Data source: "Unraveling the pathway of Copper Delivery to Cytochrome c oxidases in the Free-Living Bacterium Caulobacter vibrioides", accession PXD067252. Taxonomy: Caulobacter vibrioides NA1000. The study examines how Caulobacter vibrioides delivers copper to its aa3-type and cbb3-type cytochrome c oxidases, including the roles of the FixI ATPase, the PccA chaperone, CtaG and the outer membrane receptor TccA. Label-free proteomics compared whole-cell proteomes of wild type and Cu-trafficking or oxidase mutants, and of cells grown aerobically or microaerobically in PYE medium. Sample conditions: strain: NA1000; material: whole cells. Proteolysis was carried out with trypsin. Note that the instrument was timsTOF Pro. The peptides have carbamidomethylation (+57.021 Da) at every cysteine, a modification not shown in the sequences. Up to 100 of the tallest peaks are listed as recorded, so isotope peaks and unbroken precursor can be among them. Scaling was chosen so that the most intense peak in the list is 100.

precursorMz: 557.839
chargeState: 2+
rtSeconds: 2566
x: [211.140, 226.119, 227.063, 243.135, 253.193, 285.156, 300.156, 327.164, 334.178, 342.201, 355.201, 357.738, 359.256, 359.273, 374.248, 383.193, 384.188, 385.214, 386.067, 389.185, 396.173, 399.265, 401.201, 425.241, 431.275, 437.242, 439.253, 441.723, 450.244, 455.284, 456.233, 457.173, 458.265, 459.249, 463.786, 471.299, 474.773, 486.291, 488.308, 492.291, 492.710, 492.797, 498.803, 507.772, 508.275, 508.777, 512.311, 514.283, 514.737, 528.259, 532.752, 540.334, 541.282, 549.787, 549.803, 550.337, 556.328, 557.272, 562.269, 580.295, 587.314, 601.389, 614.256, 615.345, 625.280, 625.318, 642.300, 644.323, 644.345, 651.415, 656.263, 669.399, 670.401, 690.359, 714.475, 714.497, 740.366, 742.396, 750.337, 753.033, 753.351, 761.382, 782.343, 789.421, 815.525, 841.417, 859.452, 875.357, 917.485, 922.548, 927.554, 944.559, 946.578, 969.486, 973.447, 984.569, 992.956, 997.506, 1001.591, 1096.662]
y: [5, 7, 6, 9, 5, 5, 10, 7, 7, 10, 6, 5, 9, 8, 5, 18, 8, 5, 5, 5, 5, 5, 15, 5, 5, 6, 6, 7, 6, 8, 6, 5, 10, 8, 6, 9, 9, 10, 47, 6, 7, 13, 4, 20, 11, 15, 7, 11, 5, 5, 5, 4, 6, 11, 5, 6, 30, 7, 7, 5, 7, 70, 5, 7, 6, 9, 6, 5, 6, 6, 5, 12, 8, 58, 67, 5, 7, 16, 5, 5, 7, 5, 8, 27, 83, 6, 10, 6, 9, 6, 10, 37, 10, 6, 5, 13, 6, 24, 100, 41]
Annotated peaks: 488.308 is y4; 601.389 is y5 +L; 714.475 is y6 +L; 357.738 is y6^2; 815.525 is y7 +T; 944.559 is y8 +E; 1001.591 is y9 +G; 300.156 is b3 +LGE; 401.201 is b4 +T; 514.283 is b5 +L; 399.265 is y7-18^2; 927.554 is y8-17; 463.786 is y8-18^2; 984.569 is y9-17; 492.291 is y9-18^2; 383.193 is b4-18; 486.291 is a5; 243.135 is internal LE; 342.201 is internal LEV; 455.284 is internal LLEV
Likeliest peptide: LGETLLEVLK - confident, 99%
Mods: none
Elemental formula: C51H91N11O16
Share of listed intensity explained: 43%
Protein match: Succinate--CoA ligase [ADP-forming] subunit alpha (sucD, A0A0H3C3C4)
Residues: 284-293
Organism: Caulobacter vibrioides
Residues whose order the peaks leave open: E7-K10